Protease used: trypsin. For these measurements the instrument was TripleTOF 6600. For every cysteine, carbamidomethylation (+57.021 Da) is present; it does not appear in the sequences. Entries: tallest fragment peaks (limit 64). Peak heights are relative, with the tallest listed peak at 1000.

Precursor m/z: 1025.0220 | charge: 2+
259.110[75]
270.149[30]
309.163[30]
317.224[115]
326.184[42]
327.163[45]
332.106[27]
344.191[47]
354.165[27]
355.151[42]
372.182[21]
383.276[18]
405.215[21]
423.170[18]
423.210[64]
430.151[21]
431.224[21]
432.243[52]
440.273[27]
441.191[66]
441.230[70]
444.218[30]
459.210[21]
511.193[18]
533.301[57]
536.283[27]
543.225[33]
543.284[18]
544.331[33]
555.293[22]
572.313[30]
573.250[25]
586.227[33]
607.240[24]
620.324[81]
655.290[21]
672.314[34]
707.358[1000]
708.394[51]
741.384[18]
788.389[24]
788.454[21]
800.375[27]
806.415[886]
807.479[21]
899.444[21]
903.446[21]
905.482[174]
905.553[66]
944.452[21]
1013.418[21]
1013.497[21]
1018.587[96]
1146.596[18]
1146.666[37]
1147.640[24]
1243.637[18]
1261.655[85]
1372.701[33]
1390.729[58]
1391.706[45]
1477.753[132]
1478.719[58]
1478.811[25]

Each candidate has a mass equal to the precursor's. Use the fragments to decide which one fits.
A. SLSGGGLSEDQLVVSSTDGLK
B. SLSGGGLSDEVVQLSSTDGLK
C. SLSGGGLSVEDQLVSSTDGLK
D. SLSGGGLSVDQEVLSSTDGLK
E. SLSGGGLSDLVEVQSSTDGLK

A

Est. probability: 0.99
What each peak is: 317.224 = y3; 432.243 = y4; 533.301 = y5; 620.324 = y6; 707.358 = y7; 806.415 = y8; 905.482 = y9; 1018.587 = y10; 1146.666 = y11; 1261.655 = y12; 1390.729 = y13; 1477.753 = y14; 459.210 = b6; 572.313 = b7; 788.389 = b9; 903.446 = b10; 1243.637 = b13; 788.454 = y8-18; 1372.701 = y13-18; 270.149 = b3-18; 327.163 = b4-18; 441.230 = b6-18; 1013.418 = b11-18; 431.224 = a6; 259.110 = int SGGG